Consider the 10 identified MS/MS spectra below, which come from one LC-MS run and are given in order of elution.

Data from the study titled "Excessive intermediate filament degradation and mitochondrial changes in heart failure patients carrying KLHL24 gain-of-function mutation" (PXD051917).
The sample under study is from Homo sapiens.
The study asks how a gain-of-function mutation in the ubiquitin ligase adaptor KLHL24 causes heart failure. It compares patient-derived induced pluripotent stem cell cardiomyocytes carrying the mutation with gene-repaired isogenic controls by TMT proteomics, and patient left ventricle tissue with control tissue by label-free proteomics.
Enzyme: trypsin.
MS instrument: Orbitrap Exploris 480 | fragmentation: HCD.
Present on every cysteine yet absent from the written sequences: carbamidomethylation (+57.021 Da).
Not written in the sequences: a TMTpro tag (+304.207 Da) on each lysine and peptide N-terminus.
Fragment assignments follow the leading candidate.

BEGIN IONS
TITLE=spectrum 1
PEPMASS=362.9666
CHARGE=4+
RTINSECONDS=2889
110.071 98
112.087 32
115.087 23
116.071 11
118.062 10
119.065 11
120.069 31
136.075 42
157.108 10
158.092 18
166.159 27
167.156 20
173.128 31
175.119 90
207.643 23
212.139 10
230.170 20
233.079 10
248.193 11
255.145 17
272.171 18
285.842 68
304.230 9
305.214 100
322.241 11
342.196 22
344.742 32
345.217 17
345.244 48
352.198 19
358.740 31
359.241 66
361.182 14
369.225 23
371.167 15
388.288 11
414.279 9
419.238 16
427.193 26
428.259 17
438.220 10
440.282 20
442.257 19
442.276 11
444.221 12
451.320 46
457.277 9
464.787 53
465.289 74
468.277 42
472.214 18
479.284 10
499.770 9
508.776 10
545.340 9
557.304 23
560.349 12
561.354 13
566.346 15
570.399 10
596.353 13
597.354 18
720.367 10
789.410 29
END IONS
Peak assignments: 110.071 (H immonium) | 112.087 (R-NH3 immonium) | 305.214 (intact tag) | 345.217 (b3++) | 442.257 (b5++) | 451.320 (y1) | 499.770 (b6++) | 566.346 (y2)
Candidates: {"LDRGHDK": "probable, 90%"}
Chemical formula: C50[13C]14H107N15[15N]4O18
Precursor error: -1.4 ppm
Observed mass: 1447.837 Da
Order taken from the database: L1-R3, G4-H5

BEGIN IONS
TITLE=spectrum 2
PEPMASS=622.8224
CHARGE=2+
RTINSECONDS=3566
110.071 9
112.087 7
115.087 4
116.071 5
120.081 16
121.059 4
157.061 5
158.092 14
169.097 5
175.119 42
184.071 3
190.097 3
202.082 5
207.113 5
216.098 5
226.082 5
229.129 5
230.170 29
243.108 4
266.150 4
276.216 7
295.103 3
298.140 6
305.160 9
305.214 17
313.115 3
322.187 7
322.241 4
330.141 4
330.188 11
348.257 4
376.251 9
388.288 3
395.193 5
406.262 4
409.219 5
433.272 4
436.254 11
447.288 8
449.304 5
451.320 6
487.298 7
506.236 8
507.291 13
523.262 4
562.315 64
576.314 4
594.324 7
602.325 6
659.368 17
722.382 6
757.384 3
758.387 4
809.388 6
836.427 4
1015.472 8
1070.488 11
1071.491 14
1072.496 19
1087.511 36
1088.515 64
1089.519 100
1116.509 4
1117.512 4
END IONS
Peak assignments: 112.087 (R-NH3 immonium) | 120.081 (F immonium) | 158.092 (y1-NH3) | 175.119 (y1) | 305.160 (y2-NH3) | 305.214 (intact tag) | 322.187 (y2) | 330.141 (SQN internal) | 409.219 (y3) | 436.254 (b1) | 506.236 (y4-NH3) | 507.291 (b2) | 523.262 (y4) | 576.314 (b3-H2O) | 594.324 (b3) | 722.382 (b4) | 809.388 (y7) | 836.427 (b5)
Candidates: {"MASQNSFR": "secure, 99%"}
Chemical formula: C46[13C]7H86N14[15N]2O16S
Precursor error: -0.1 ppm
Observed mass: 1243.630 Da
Order taken from the database: none

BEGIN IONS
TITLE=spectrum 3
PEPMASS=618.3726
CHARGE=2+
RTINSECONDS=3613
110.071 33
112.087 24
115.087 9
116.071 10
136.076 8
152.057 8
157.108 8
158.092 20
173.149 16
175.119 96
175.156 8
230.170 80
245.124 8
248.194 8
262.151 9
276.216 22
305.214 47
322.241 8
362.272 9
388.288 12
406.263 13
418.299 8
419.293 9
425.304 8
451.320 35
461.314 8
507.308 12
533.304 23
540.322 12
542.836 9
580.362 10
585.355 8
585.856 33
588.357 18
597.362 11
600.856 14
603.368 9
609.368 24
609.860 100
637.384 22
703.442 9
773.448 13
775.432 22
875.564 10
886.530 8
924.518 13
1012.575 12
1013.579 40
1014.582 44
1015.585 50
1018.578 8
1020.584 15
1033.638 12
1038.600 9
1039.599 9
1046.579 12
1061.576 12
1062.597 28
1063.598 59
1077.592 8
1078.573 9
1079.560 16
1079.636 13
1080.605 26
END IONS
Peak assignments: 112.087 (R-NH3 immonium) | 157.108 (y1-H2O) | 158.092 (y1-NH3) | 175.119 (y1) | 245.124 (y2-NH3) | 262.151 (y2) | 305.214 (intact tag) | 461.314 (b1) | 533.304 (y5) | 609.368 (precursor-H2O++) | 609.860 (precursor-NH3++) | 703.442 (b3) | 773.448 (b4-NH3) | 775.432 (y7) | 886.530 (b5-NH3)
Candidates: {"RLESLASR": "probable, 95%"}
Chemical formula: C46[13C]7H95N15[15N]2O16
Precursor error: -1.0 ppm
Observed mass: 1234.731 Da
Order taken from the database: L2-E3, S4-A6

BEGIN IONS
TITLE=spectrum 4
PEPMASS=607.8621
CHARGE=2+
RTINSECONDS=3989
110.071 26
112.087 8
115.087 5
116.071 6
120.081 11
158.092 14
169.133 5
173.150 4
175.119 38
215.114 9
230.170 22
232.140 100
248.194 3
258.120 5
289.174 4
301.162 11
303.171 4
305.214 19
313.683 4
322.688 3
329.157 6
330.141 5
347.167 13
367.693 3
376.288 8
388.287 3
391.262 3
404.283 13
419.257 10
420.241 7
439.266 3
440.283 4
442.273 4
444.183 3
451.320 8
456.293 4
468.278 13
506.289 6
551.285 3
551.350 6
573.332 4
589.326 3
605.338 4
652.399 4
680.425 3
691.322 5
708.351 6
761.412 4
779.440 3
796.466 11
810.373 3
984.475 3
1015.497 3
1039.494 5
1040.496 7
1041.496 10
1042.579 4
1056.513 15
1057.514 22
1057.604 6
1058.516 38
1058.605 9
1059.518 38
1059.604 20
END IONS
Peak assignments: 112.087 (R-NH3 immonium) | 158.092 (y1-NH3) | 175.119 (y1) | 305.214 (intact tag) | 391.262 (a1) | 419.257 (b1) | 439.266 (y4-NH3) | 456.293 (y4) | 573.332 (b3) | 779.440 (y8-NH3) | 796.466 (y8)
Candidates: {"NPGVSPLAR": "probable, 90%"}
Chemical formula: C47[13C]7H92N14[15N]2O15
Precursor error: -0.6 ppm
Observed mass: 1213.710 Da
Order taken from the database: P2-G3, V4-S5, P6-A8

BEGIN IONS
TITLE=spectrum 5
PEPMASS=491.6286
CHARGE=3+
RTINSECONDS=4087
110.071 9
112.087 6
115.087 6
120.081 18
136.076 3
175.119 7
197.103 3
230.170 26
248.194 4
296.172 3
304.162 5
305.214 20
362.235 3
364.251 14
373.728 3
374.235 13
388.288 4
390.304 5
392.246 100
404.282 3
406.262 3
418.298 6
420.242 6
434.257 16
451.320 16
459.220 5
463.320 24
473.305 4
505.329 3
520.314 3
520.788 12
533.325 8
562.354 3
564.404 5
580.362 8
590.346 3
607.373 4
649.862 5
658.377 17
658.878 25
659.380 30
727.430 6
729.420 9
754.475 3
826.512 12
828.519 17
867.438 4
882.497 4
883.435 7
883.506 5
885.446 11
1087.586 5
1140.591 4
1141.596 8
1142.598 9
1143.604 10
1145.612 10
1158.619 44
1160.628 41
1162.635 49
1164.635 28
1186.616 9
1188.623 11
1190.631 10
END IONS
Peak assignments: 112.087 (R-NH3 immonium) | 120.081 (F immonium) | 305.214 (intact tag) | 373.728 (b4++) | 406.262 (a1) | 434.257 (b1) | 451.320 (y1) | 505.329 (a2) | 520.314 (y6++) | 533.325 (b2) | 562.354 (a3) | 580.362 (y2) | 590.346 (b3) | 727.430 (y3) | 729.420 (b4-NH3)
Candidates: {"EVGRFEK": "probable, 90%"}
Chemical formula: C54[13C]14H111N13[15N]4O18
Precursor error: -0.3 ppm
Observed mass: 1471.864 Da
Order taken from the database: none

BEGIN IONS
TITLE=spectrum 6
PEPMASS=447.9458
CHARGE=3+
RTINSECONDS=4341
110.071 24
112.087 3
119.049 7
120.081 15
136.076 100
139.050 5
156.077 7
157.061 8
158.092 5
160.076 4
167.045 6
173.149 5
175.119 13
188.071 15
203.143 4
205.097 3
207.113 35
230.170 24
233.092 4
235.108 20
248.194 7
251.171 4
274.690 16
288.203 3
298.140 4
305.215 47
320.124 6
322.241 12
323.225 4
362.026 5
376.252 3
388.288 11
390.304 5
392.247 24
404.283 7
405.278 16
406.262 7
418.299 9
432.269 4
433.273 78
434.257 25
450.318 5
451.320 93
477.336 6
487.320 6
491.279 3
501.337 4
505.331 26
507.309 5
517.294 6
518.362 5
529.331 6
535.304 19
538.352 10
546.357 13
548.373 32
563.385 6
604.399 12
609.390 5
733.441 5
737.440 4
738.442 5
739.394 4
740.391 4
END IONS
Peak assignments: 305.215 (intact tag) | 392.247 (b1) | 451.320 (y1) | 477.336 (a2) | 487.320 (b2-H2O) | 505.331 (b2) | 538.352 (y2) | 604.399 (b3) | 609.390 (y3) | 733.441 (b4)
Candidates: {"SIVEASK": "secure, 99%"}
Chemical formula: C47[13C]14H106N10[15N]4O18
Precursor error: -0.4 ppm
Observed mass: 1340.816 Da
Order taken from the database: none

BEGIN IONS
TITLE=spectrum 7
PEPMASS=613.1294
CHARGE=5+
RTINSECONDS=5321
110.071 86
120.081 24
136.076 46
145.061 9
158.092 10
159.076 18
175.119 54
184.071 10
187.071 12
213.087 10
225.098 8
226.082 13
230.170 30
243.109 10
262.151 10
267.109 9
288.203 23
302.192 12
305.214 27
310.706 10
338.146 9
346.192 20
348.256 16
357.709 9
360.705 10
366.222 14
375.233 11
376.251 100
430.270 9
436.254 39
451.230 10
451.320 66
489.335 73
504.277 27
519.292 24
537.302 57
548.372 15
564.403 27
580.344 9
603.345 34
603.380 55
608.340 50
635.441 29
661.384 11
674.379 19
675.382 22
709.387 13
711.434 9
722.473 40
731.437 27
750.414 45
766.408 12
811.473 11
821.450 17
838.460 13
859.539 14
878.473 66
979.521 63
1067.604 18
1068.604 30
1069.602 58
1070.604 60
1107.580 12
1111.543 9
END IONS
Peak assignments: 110.071 (H immonium) | 305.214 (intact tag) | 338.146 (AEH internal) | 430.270 (y5++) | 436.254 (b1) | 451.230 (AEHL internal) | 451.320 (y1) | 519.292 (b2-H2O) | 537.302 (b2) | 564.403 (y2) | 580.344 (a3) | 608.340 (b3) | 635.441 (y3) | 709.387 (b4) | 711.434 (y10++) | 722.473 (y4) | 766.408 (b5) | 811.473 (y12++) | 859.539 (y5)
Candidates: {"MTATGSGENSTVAEHLIAQHSAIK": "secure, 99%"}
Chemical formula: C118[13C]14H219N33[15N]4O43S
Precursor error: -1.7 ppm
Observed mass: 3060.611 Da
Order taken from the database: S6-V12, A13-E14, H15-Q19

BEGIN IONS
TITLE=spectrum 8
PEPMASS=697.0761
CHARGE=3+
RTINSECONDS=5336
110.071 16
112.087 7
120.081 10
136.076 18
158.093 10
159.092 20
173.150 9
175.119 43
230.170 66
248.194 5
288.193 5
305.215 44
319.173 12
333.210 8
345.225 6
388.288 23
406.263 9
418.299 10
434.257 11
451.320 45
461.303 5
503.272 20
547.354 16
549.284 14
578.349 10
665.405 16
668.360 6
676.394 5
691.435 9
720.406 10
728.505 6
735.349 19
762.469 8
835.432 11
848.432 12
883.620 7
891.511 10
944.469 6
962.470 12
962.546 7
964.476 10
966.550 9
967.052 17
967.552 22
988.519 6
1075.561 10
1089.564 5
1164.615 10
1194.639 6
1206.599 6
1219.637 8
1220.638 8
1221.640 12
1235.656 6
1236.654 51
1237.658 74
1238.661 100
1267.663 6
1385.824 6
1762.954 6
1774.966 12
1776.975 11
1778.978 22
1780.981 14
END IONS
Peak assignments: 305.215 (intact tag) | 406.263 (a1) | 434.257 (b1) | 451.320 (y1) | 549.284 (b2) | 735.349 (b4) | 848.432 (b5) | 883.620 (y2) | 944.469 (b6-H2O) | 962.470 (b6) | 1075.561 (b7) | 1206.599 (b8)
Candidates: {"EDGELNLMKK": "secure, 99%"}
Chemical formula: C73[13C]21H160N16[15N]6O27S
Precursor error: -0.3 ppm
Observed mass: 2088.206 Da
Order taken from the database: G3-E4

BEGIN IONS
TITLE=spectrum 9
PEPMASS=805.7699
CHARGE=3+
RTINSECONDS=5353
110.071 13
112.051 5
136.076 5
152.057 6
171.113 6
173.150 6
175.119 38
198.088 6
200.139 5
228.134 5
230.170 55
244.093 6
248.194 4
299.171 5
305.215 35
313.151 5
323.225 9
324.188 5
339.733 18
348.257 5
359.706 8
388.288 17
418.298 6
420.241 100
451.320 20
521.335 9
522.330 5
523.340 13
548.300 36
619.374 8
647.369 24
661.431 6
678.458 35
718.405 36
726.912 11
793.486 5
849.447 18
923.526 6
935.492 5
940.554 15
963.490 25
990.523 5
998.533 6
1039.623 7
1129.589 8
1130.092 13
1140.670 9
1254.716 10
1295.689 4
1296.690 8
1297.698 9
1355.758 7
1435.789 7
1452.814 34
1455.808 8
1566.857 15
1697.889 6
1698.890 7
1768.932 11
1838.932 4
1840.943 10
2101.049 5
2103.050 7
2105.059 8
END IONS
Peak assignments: 175.119 (y1) | 299.171 (QVA internal) | 305.215 (intact tag) | 313.151 (NPT internal) | 339.733 (y3++) | 619.374 (DAK internal) | 661.431 (y3-NH3) | 678.458 (y3) | 726.912 (y10++) | 793.486 (y4) | 849.447 (y12++) | 923.526 (y5-NH3) | 940.554 (y5) | 998.533 (y15++) | 1039.623 (y6) | 1140.670 (y7) | 1254.716 (y8) | 1355.758 (y9) | 1435.789 (y10-NH3) | 1452.814 (y10) | 1566.857 (y11) | 1697.889 (y12) | 1698.890 (y12 isotope) | 1768.932 (y13)
Candidates: {"NQVAMNPTNTVFDAKR picked at isotope +1": "probable, 90%"}
Chemical formula: C92[13C]14H174N26[15N]4O31S
Observed mass: 2414.288 Da (M+1 peak)
Order taken from the database: Q2-V3, A14-K15

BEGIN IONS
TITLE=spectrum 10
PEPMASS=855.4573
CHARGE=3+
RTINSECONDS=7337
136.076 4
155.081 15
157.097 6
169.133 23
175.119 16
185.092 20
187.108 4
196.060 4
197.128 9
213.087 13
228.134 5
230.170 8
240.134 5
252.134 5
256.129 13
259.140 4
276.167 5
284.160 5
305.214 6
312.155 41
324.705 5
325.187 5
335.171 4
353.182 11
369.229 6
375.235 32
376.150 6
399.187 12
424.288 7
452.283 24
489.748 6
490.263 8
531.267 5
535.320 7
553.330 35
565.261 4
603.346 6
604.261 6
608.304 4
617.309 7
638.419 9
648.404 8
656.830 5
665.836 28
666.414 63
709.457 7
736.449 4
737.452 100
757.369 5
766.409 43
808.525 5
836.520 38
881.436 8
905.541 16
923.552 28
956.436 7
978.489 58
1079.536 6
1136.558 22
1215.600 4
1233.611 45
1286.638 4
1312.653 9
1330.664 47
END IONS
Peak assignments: 136.076 (Y immonium) | 155.081 (PG internal) | 157.097 (SP-CO internal) | 169.133 (PV-CO internal) | 175.119 (y1) | 185.092 (SP internal) | 187.108 (VS internal) | 197.128 (PV internal) | 213.087 (DP internal) | 252.134 (PPG internal) | 256.129 (PGT internal) | 259.140 (y2-NH3) | 276.167 (y2) | 284.160 (VSP internal) | 305.214 (intact tag) | 312.155 (PVD internal) | 353.182 (PPGT internal) | 375.235 (y3) | 376.150 (PDY internal) | 399.187 (SPVD internal) | 424.288 (a1) | 452.283 (b1) | 489.748 (y8++) | 490.263 (y4) | 531.267 (y9-H2O++) | 535.320 (b2-H2O) | 553.330 (b2) | 565.261 (PPGTPD internal) | 603.346 (y5) | 604.261 (PDYID internal) | 608.304 (y11-H2O++) | 617.309 (y11++) | 638.419 (a3) | 648.404 (b3-H2O) | 656.830 (y12-H2O++) | 665.836 (y12++) | 666.414 (b3) | 709.457 (a4) | 737.452 (b4) | 766.409 (y6) | 808.525 (a5) | 836.520 (b5) | 881.436 (y7) | 905.541 (b6-H2O) | 923.552 (b6) | 978.489 (y8) | 1079.536 (y9) | 1136.558 (y10) | 1215.600 (y11-H2O) | 1233.611 (y11) | 1312.653 (y12-H2O) | 1330.664 (y12)
Candidates: {"FTLAVSPVDPPGTPDYIDVTR": "secure, 99%"}
Chemical formula: C111[13C]7H183N25[15N]2O36
Precursor error: +0.2 ppm
Observed mass: 2563.350 Da
Order taken from the database: P7-D9